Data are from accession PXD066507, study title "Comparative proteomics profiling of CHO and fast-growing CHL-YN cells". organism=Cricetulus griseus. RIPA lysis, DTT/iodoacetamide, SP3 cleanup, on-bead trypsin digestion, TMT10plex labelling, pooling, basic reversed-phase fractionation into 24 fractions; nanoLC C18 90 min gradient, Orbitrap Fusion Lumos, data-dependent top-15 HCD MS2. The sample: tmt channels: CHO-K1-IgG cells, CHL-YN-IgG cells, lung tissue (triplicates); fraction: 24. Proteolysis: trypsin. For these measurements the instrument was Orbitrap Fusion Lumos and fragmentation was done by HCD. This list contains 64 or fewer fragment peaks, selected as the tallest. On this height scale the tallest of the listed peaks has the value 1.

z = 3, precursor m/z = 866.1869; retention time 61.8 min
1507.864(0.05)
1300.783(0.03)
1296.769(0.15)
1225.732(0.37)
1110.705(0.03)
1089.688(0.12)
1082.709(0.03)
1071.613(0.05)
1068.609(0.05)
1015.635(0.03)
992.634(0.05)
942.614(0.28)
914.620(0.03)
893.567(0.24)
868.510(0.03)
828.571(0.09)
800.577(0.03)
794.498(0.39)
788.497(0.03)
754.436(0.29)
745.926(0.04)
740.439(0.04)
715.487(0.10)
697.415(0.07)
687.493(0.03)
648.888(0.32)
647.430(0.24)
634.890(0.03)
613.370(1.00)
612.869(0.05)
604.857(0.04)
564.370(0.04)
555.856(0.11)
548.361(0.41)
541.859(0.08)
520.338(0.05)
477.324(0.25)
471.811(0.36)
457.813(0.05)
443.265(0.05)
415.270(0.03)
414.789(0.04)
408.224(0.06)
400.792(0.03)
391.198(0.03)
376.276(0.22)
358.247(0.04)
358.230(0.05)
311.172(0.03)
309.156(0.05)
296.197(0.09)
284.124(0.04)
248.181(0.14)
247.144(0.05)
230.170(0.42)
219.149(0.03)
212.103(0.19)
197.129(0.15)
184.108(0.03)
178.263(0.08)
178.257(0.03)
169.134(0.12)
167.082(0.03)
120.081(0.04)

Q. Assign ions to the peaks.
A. {"376.28": "y1 +K(tmt)", "477.32": "y2 +T", "548.36": "y3 +A", "647.43": "y4 +V", "794.50": "y5 +F", "893.57": "y6 +V", "992.63": "y7 +V", "1089.69": "y8 +P", "1300.78": "y10 +PN", "358.23": "b1 +(tmt)-Q", "715.49": "b2 +K(tmt)", "358.25": "b2 2+", "828.57": "b3 +L", "414.79": "b3 2+", "942.61": "b4 +N", "471.81": "b4 2+", "520.34": "b5 2+ +P", "1110.71": "b6 +A", "555.86": "b6 2+", "1225.73": "b7 +D", "613.37": "b7 2+", "1296.77": "b8 +A", "648.89": "b8 2+", "697.42": "b9 2+ +P", "1507.86": "b10 +N", "754.44": "b10 2+", "604.86": "b7-NH3 2+", "745.93": "b10-NH3 2+", "687.49": "a2", "800.58": "a3", "914.62": "a4", "1082.71": "a6", "169.13": "internal PV-CO", "184.11": "internal NP-CO", "197.13": "internal PV", "212.10": "internal NP", "219.15": "internal VF-CO", "247.14": "internal VF", "284.12": "internal PAD", "296.20": "internal PVV", "309.16": "internal PNP", "311.17": "internal NPV", "408.22": "internal PNPV", "443.27": "internal PVVF", "120.08": "imm(F)", "230.17": "cleaved tag"}

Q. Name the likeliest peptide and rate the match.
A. (tmt)-QK(tmt)LNPADAPNPVVFVATK(tmt)
Est. probability: 99%

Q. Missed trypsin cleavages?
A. Yes: after K2 (1 in all).

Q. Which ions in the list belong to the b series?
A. b1, b2, b3, b4, b5, b6, b7, b8, b9 and b10.

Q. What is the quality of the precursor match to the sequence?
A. Calculated m/z 866.1858 implies an error of +1.2 ppm.

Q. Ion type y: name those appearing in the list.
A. y1, y2, y3, y4, y5, y6, y7, y8 and y10.